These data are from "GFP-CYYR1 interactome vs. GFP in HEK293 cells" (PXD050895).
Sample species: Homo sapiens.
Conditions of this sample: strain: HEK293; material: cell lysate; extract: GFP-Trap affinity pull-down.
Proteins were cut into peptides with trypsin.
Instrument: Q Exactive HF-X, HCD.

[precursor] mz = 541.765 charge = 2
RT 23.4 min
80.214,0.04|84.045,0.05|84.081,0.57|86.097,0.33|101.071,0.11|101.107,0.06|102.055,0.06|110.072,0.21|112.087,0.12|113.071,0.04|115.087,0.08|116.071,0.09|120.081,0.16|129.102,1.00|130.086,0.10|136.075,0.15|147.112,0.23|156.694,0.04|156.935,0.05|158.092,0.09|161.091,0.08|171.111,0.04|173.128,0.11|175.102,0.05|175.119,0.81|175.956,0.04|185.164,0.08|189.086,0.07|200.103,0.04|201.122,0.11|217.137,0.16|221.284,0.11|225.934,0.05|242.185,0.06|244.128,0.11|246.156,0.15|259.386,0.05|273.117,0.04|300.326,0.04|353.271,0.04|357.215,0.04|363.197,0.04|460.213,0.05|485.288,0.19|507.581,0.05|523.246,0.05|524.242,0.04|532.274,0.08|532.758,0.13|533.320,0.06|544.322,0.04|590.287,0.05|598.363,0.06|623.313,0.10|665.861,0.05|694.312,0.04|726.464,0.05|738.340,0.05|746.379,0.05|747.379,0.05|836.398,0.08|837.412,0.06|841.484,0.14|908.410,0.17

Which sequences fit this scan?
STRDFSVDR
Conf.: firm

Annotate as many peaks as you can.
- immonium R-17, 112.087
- immonium F, 120.081
- y1-17, 158.092
- a2, 161.091
- y1, 175.119
- b2, 189.086
- y2-17, 273.117
- b4, 460.213
- prec-18^2, 532.758
- y5, 623.313
- b6, 694.312
- y6, 738.340
- b8, 908.410

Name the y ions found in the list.
y1, y5 and y6.

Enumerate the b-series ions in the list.
b2, b4, b6 and b8.

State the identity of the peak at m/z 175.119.
m/z 175.119 is identified as y1, representing the last residue (R), charge 1+.

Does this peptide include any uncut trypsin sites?
The enzyme failed to cut after R3, giving a count of 1.